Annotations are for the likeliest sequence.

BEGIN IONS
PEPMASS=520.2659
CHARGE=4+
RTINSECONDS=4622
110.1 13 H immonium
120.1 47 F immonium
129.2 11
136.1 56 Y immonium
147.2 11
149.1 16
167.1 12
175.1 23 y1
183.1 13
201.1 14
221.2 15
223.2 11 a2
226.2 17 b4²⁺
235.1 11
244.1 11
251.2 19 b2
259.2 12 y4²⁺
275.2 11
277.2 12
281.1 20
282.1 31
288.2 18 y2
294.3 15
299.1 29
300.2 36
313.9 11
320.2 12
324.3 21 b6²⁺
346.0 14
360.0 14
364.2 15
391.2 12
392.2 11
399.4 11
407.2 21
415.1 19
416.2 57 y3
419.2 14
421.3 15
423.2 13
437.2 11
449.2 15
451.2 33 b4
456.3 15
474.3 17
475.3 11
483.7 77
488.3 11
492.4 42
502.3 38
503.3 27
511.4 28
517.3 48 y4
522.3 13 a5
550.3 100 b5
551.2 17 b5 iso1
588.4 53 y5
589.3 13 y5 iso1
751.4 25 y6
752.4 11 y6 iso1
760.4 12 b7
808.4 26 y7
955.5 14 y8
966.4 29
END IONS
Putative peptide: IHAEVPLSEM(+15.99)FGYATQLR 99%
PTMs: oxidation on M10; Elemental formula: C93H144N24O28S; Monoisotopic mass: 2077.0303 Da; Intensity explained: 46%; Bonds covered: 13 of 17

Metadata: Species sampled: Salmonella phage SPN3US. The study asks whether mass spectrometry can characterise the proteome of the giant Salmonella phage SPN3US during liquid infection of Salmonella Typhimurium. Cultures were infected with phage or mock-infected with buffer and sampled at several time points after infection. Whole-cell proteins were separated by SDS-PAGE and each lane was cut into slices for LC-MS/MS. Sample details: material: cells; medium: M9CA medium with glucose. Enzymatic digestion was performed using trypsin. Note that the instrument was Orbitrap Fusion Lumos. Fragment m/z values are accurate only to about 0.5.